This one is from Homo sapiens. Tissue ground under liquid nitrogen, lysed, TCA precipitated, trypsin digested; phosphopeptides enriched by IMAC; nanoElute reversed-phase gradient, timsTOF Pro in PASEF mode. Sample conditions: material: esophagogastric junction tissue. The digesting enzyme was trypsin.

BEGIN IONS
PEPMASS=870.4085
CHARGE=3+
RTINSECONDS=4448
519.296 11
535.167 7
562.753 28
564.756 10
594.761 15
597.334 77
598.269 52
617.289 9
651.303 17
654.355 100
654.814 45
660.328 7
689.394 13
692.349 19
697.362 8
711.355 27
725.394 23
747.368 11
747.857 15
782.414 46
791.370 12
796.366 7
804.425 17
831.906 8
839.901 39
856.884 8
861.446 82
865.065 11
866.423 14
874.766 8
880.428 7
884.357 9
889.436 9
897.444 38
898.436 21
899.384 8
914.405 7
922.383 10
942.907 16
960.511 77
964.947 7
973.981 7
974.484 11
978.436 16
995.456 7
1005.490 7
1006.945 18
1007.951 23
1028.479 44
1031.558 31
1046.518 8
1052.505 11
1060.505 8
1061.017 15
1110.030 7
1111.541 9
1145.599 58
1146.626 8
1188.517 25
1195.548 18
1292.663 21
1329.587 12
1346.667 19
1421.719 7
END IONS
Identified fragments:
562.753	b(10)^2+
594.761	y(11)^2+
597.334	y(5)
598.269	b(11)^2+
651.303	y(12)^2+
654.355	y(6)
654.814	b(12)^2+
711.355	b(13)^2+
725.394	y(7)
782.414	y(8)
791.370	b(14)^2+
856.884	b(15)^2+
866.423	b(8)
880.428	y(9)-NH3
897.444	y(9)
914.405	b(16)^2+
942.907	b(17)^2+
978.436	b(18)^2+
995.456	b(9)
1006.945	b(19)^2+
1028.479	y(10)
1188.517	y(11)
1195.548	b(11)
1421.719	b(13)
Proposed peptide: C[Carbamidomethyl]VGHALEVEEALLC[Carbamidomethyl]MDGAGPPDLR
ID confidence: firm, 99%
Other possibilities: none
Molecular formula: C109H177N31O37S3 | Calculated monoisotopic mass: 2608.2084 Da | Mass error: -1.8 ppm | Matched intensity: 50% | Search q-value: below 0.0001 | Source protein: Thymidine phosphorylase (TYMP, P19971) | Residues: 280-303 | Species: Homo sapiens | Measured neutral mass: 2608.204 Da